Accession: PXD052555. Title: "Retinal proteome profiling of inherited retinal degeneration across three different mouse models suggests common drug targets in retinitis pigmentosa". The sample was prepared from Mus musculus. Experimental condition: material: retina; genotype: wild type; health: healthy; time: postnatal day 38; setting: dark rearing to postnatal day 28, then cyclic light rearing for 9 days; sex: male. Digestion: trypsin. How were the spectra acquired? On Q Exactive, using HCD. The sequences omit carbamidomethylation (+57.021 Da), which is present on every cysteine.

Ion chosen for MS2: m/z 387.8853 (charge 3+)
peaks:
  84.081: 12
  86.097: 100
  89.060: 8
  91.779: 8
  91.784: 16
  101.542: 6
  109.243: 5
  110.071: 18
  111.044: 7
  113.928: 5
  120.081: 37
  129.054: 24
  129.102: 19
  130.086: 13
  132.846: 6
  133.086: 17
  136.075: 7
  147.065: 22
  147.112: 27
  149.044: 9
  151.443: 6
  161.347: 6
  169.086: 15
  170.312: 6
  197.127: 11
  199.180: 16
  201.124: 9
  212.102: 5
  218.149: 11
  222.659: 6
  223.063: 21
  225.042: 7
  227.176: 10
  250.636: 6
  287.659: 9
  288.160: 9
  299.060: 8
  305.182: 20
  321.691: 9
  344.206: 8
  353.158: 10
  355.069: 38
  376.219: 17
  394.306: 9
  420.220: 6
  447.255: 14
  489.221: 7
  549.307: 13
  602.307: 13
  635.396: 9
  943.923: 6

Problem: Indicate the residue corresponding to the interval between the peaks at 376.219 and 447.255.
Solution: The separation is 71.036, consistent with alanine (A) at residue mass 71.037.

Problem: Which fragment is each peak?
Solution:
147.112	y1
218.149	y2
305.182	y3
376.219	y4
447.255	y5
489.221	b4
602.307	b5
129.102	y1-H2O
130.086	y1-NH3
201.124	y2-NH3
199.180	internal LL-CO
227.176	internal LL
84.081	Imm-K-NH3
86.097	Imm-L/I
110.071	Imm-H
120.081	Imm-F

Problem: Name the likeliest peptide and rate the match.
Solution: FFHGLLAASAK
Assignment confidence: confident

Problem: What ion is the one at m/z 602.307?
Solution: Peak m/z 602.307 -> b5: the first 5 residues (FFHGL), charge 1+.

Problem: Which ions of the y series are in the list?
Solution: y1, y2, y3, y4 and y5.

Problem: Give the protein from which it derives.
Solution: Histamine N-methyltransferase (Hnmt, Q91VF2), residues 158 to 168.